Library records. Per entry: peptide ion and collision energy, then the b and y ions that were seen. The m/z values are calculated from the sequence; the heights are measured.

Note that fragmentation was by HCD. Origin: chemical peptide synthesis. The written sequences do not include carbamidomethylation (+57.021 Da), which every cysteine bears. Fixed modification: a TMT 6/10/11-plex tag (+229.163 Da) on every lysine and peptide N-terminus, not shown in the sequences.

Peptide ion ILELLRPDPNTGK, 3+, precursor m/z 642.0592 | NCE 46
343.254[48] <b1+>
373.224[3] <y5++>
376.276[18] <y1+>
433.297[31] <y2+>
456.338[30] <b2+>
484.329[14] <b6++>
532.855[3] <b7++>
534.345[29] <y3+>
585.381[100] <b3+>
590.369[53] <b8++>
648.388[18] <y4+>
698.465[58] <b4+>
734.920[1] <y11++>
745.441[85] <y5+>
746.440[23] <b11++>
791.462[4] <y12++>
811.549[18] <b5+>
860.468[2] <y6+>
957.520[7] <y7+>
1179.730[3] <b8+>

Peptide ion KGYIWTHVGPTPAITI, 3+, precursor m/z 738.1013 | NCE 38
132.102[8] <y1+>
233.150[29] <y2+>
294.218[1] <b1++>
322.728[1] <b2++>
346.234[1] <y3+>
404.260[6] <b3++>
460.802[7] <b4++>
514.324[4] <y5+>
553.842[18] <b5++>
587.428[3] <b1+>
604.366[69] <b6++>
644.450[1] <b2+>
672.895[100] <b7++>
722.429[40] <b8++>
750.940[38] <b9++>
807.513[3] <b3+>
849.990[6] <b11++>
898.517[1] <b12++>
934.035[12] <b13++>
990.577[1] <b14++>
1106.676[5] <b5+>
1207.724[10] <b6+>
1344.783[4] <b7+>
1443.851[1] <b8+>

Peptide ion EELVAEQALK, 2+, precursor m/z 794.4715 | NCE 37
359.213[41] <b1+>
376.276[74] <y1+>
488.255[100] <b2+>
489.360[37] <y2+>
560.397[34] <y3+>
601.339[98] <b3+>
688.456[29] <y4+>
700.408[81] <b4+>
771.445[48] <b5+>
817.498[25] <y5+>
888.535[55] <y6+>
900.488[46] <b6+>
987.604[25] <y7+>
1028.546[37] <b7+>
1099.583[28] <b8+>
1100.688[14] <y8+>
1212.667[14] <b9+>
1229.730[11] <y9+>